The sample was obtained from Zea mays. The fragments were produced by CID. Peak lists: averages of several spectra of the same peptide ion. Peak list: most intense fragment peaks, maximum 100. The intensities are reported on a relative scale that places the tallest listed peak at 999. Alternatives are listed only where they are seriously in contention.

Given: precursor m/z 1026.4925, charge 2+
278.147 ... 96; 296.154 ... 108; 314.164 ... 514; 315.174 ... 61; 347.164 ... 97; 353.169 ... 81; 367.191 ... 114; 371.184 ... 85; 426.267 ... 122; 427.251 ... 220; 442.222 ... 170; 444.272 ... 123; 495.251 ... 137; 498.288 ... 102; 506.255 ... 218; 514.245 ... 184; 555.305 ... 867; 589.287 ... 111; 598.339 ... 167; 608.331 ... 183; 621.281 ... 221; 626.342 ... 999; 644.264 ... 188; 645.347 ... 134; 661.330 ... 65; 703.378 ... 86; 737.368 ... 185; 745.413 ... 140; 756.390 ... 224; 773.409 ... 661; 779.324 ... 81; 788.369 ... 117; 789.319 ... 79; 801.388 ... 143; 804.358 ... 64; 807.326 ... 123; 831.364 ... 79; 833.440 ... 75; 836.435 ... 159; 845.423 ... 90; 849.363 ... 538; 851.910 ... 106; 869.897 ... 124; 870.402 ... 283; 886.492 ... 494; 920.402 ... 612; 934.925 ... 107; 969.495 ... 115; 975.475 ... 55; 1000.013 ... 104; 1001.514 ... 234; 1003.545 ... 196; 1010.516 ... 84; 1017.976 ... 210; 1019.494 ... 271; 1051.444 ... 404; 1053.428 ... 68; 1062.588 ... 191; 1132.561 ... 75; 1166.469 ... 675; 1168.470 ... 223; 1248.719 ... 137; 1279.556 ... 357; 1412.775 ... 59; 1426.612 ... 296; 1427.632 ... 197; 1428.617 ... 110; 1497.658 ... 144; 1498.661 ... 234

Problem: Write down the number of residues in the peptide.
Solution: It has 18 residues.

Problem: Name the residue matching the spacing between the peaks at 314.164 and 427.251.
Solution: Measured gap 113.087 versus residue mass 113.084: a match to leucine or isoleucine (L/I).

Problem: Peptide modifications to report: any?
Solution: No modification to report.

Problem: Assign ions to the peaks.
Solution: y2 at 278.147; y4 at 506.255; y5 at 621.281; y7 at 849.363; y8 at 920.402; y9 at 1051.444; y10 at 1166.469; y11 at 1279.556; y12 at 1426.612; y13 at 1497.658; y15++ at 869.897; b3 at 314.164; b4 at 427.251; b5 at 555.305; b6 at 626.342; b7 at 773.409; b8 at 886.492; b9 at 1001.514; b10 at 1132.561; y7-H2O at 831.364; y14-H2O++ at 804.358; b3-H2O at 296.154; b6-H2O at 608.331; b7-NH3 at 756.390; a6 at 598.339; a7 at 745.413; parent-NH3++ at 1017.976; int. QAF at 347.164; int. ELQ at 371.184; int. ELQA at 442.222; y12 M+1 at 1427.632; y12 M+2 at 1428.617; y13 M+1 at 1498.661

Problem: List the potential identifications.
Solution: ALELQAFLDMANNDDLMK
Certainty: 99%

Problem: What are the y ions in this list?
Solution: y2, y4, y5, y7, y8, y9, y10, y11, y12, y13 and y15.

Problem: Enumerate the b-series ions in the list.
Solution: b3, b4, b5, b6, b7, b8, b9 and b10.

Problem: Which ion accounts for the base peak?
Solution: The peak at m/z 626.342 comes from b6, that is, the first 6 residues (ALELQA), charge 1+.